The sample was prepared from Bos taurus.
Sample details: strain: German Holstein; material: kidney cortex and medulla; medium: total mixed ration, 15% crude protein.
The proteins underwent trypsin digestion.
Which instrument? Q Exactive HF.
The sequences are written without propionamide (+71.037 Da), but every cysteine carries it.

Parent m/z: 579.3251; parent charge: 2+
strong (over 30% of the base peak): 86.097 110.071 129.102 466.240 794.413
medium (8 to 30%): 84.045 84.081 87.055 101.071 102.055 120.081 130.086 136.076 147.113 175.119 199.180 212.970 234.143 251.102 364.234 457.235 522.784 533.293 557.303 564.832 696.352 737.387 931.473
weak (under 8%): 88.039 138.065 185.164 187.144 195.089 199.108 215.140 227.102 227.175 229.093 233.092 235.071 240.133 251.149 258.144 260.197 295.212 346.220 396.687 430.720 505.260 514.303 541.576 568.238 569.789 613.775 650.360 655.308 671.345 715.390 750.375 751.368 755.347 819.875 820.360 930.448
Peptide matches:
  ILHGSSLFQR (99%)
Mods: none; Molecular formula: C52H84N16O14; Precursor error: +0.3 ppm; Explained intensity: 51%; Taxon: Bos taurus; Order not fixed by the main ion series: S6-Q9
Peak annotations: 84.045 is imm(Q-NH3) | 86.097 is imm(L/I) | 101.071 is imm(Q) | 110.071 is imm(H) | 120.081 is imm(F) | 175.119 is y1+ | 195.089 is internal HG | 199.180 is a2+ | 227.175 is b2+ | 251.149 is internal LH | 346.220 is b3-H2O+ | 364.234 is b3+ | 457.235 is y8-H2O++ | 466.240 is y8++ | 522.784 is y9++ | 650.360 is y5+ | 737.387 is y6+ | 794.413 is y7+ | 931.473 is y8+